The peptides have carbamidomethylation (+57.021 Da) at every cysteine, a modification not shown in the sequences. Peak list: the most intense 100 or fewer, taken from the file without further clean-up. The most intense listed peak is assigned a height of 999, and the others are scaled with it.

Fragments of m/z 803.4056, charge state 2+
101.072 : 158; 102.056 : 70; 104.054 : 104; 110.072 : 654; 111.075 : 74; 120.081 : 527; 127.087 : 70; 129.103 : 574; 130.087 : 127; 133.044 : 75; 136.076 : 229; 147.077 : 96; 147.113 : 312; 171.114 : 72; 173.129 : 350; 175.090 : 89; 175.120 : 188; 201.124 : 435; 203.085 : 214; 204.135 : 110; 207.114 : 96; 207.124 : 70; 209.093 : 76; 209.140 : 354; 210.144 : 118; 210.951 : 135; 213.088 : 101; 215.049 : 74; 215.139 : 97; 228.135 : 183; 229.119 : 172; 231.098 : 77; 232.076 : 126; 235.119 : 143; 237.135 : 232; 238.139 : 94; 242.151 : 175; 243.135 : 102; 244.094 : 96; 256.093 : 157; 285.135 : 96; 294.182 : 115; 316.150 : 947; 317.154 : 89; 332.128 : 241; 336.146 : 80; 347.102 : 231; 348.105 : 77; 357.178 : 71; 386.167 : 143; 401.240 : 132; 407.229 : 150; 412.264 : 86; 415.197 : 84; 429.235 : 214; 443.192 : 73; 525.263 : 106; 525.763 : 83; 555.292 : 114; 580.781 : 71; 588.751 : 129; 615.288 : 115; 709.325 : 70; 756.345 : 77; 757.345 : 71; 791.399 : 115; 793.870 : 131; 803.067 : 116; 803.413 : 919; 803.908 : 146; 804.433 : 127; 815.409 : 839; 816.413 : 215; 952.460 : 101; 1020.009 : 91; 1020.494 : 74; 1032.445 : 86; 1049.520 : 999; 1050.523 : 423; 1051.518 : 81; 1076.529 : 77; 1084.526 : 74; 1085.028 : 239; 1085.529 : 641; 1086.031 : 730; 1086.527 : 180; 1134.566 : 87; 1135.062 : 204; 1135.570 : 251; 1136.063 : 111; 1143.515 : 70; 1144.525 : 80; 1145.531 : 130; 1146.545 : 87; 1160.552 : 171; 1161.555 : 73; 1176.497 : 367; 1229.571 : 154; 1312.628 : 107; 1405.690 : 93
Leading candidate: SLN(deam)LQPHPYGGFFK, 0.99
Modified residues: deamidation on N3
Formula: C77H108N18O20
Precursor mass error: -1.3 ppm
Matched intensity: 48%
Backbone bonds with an ion: 9 of 13
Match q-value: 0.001
Source protein: Uncharacterized protein LOC116298724 (LOC116298724, A0A6P8IBY6)
Protein positions: 8-21
Neutral mass: 1604.797 Da
Residues whose order the peaks leave open: S1-L2, P8-Y9, G10-F12
What each peak is:
mz,ion
1049.520,y9
316.150,b3
815.409,y7
110.072,H immonium
129.103,y1-18
120.081,F immonium
201.124,b2
1050.523,y9 iso1
173.129,a2
147.113,y1
136.076,Y immonium
816.413,y7 iso1
429.235,b4
242.151,int(LQ)
229.119,int(LN(deam))
1160.552,y10-17
101.072,Q immonium
235.119,int(PH)
401.240,a4
130.087,y1-17
294.182,y2
791.399,b7
555.292,y5
1312.628,b12
525.263,y9^2
952.460,y8
1405.690,y12
317.154,b3 iso1
525.763,y9^2 iso1
1051.518,y9 iso2
111.075,H immonium iso1
1161.555,y10-17 iso1
580.781,y10-17^2
357.178,int(N(deam)LQ)
207.124,int(PH-28)

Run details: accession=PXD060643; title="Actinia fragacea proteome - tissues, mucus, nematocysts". The sample comes from Actinia fragacea. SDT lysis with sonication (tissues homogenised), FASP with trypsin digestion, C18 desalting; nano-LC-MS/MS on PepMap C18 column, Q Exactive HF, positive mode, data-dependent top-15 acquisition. Sample details: extract: SDT buffer protein extract, trypsin digest. The enzyme used for digestion was trypsin. Run on Q Exactive HF, fragmented with HCD.